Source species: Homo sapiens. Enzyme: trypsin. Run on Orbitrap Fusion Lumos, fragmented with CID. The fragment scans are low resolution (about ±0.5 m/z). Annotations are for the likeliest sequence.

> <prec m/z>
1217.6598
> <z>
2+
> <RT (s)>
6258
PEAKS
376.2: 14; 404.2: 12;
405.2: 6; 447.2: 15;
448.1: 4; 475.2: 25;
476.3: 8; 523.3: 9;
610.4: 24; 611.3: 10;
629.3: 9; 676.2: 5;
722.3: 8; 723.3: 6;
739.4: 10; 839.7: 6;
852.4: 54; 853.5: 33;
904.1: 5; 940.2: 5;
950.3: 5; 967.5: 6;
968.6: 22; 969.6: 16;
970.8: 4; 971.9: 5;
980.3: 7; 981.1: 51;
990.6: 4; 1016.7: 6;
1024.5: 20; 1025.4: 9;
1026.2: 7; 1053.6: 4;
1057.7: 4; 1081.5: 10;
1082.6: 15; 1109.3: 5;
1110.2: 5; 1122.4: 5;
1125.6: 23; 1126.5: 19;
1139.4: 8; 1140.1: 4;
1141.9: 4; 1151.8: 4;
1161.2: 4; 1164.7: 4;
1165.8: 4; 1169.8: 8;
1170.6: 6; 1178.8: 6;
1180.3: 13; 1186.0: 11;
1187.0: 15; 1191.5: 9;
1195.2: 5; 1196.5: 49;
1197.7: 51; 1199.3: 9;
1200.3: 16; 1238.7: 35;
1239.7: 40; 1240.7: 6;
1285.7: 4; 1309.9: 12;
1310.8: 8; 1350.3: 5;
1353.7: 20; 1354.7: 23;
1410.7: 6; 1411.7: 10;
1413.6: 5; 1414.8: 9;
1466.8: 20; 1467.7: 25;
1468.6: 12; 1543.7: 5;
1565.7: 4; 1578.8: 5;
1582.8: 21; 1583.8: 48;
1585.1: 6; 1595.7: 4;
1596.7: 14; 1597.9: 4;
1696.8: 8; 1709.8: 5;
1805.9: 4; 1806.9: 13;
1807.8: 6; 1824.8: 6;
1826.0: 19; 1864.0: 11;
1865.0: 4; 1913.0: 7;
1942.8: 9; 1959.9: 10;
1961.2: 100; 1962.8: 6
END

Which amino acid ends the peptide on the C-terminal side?
Lysine, i.e. K.

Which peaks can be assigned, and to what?
523.3 = y2 +FK(tmt); 610.4 = y3 +S; 739.4 = y4 +E; 852.4 = y5 +L; 967.5 = y6 +D; 1024.5 = y7 +G; 1125.6 = y8 +T; 1238.7 = y9 +L; 1353.7 = y10 +D; 1466.8 = y11 +L; 1595.7 = y12 +E; 1805.9 = y14 +PL; 1959.9 = y16 +PG; 404.2 = b2 +(tmt)-SS; 475.2 = b3 +A; 629.3 = b5 +PG; 968.6 = b8 +PLE; 1081.5 = b9 +L; 1196.5 = b10 +D; 1410.7 = b12 +LT; 1467.7 = b13 +G; 1582.8 = b14 +D; 1824.8 = b16 +LE; 1578.8 = y12-NH3; 1565.7 = b14-NH3; 1806.9 = b16-H2O; 447.2 = a3; 1053.6 = a9; 376.2 = a2 or y1; 476.3 = b3 M+1; 853.5 = y5 M+1; 969.6 = b8 M+1; 1025.4 = y7 M+1; 1126.5 = y8 M+1; 1468.6 = b13 M+1; 1807.8 = b16-H2O M+1

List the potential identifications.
{"(tmt)-SSAPGPLELDLTGDLESFK(tmt)": "firm"}

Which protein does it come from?
Rho GDP-dissociation inhibitor 1 (ARHGDIA, P52565), residues 80 to 98.